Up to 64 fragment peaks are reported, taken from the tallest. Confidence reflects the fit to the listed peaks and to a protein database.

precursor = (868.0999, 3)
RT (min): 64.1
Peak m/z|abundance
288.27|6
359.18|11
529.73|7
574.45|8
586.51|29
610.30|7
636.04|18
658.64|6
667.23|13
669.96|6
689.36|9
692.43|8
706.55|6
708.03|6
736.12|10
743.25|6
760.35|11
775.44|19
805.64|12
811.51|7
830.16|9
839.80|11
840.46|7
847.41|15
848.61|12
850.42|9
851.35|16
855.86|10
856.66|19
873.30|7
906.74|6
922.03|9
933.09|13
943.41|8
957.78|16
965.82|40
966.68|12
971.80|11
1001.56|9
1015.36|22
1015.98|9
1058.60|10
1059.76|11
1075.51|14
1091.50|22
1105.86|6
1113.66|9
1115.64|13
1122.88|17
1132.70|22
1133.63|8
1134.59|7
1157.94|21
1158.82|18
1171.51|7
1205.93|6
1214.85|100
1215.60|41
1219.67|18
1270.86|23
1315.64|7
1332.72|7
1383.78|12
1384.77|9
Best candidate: LDM[+15.9949]NAQAIGQLVISGGNENSSQALR
Est. probability: 99%
Competing matches: nothing close
Modifications: oxidation on M3
Molecular formula: C106H180N34O40S
Calculated monoisotopic mass: 2601.2817 Da
Precursor error: -1.5 ppm
Intensity explained: 56%
Neutral mass: 2601.278 Da
Order not shown by the fragments: L1-Q6, I8-L11, G16-N17, S21-Q22
Marked peaks: 288.27 y(2) +LR | 359.18 y(3) +A | 574.45 y(5) +SQ | 775.44 y(7) +NS | 1075.51 y(10) +GNE | 1132.70 y(11) +G | 1219.67 y(12) +S | 610.30 y(12)(2+) | 1332.72 y(13) +I | 667.23 y(13)(2+) | 922.03 y(18)(2+) | 957.78 y(19)(2+) +A | 689.36 b(6) | 760.35 b(7) +A | 1171.51 b(11) | 1270.86 b(12) +V | 636.04 b(12)(2+) | 1383.78 b(13) +I | 692.43 b(13)(2+) | 736.12 b(14)(2+) +S | 850.42 b(17)(2+) +GGN | 971.80 b(19)(2+) +EN | 1015.36 b(20)(2+) +S | 1122.88 b(22)(2+) +SQ | 1214.85 b(24)(2+) +AL | 1001.56 y(9)-NH3 | 1115.64 y(11)-NH3 | 1315.64 y(13)-NH3 | 743.25 b(7)-NH3 | 1205.93 b(24)-H2O(2+) | 856.66 y(17)-H2O(2+) or b(8)-NH3 | 1058.60 b(10) or b(21)(2+) | 1133.63 y(11) M+1 | 1384.77 b(13) M+1

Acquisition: The sample originates from Clostridioides difficile 050-P50-2011. Recorded for this sample: material: cells (cytoplasmic proteome); genotype: wild type; treatment: high iron; dose: 15 µM iron; time: exponential growth phase; medium: Clostridium difficile minimal medium (CDMM). Proteolytic enzyme: trypsin. Spectra were acquired by CID fragmentation; the instrument was LTQ Orbitrap Elite. Fragments were measured at unit resolution, so match them within 0.5 m/z.